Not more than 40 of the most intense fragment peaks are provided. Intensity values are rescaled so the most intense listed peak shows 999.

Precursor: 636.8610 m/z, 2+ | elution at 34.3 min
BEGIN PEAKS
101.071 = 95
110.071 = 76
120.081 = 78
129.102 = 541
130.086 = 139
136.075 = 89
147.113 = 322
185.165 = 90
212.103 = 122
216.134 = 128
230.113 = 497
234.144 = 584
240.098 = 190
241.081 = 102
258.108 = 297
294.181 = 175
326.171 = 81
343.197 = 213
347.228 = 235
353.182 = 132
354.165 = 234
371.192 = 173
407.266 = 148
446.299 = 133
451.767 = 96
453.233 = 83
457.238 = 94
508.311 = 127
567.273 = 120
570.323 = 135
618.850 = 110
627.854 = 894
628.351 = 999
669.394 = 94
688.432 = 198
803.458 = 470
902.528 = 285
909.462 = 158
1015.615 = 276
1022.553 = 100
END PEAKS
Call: QELVDNKVISK
Reliability: 99%
Molecular formula: C55H97N15O19
Cleavages seen: 8 of 10
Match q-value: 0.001
Observed mass: 1271.707 Da
Termini: one end was not made by the enzyme
Order not shown by the fragments: Q1-E2, N6-K7
Matched peaks: y1 = 147.113; y2 = 234.144; y3 = 347.228; y4 = 446.299; y6 = 688.432; y7 = 803.458; y8 = 902.528; y8²⁺ = 451.767; y9 = 1015.615; y9²⁺ = 508.311; b2 = 258.108; b3 = 371.192; y1-H2O = 129.102; y1-NH3 = 130.086; y2-H2O = 216.134; b2-H2O = 240.098; b2-NH3 = 241.081; b3-H2O = 353.182; b3-NH3 = 354.165; b4-NH3 = 453.233; b5-H2O = 567.273; b8-NH3 = 909.462; b9-NH3 = 1022.553; a1 = 101.071; a2 = 230.113; a3 = 343.197; p-H2O²⁺ = 627.854; p-NH3²⁺ = 628.351; VDNK internal = 457.238

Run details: The sample was obtained from Maribacter sp. MAR_2009_72. The sample: strain: MAR_2009_72 (DSM 29384); material: cells; medium: HaHa_100V with 0.3 g/L casamino acids; treatment: galactose; dose: 2 g/L; time: harvest at OD600 0.25. The protein sample was treated with trypsin for digestion. Data were collected with HCD fragmentation on Q Exactive HF.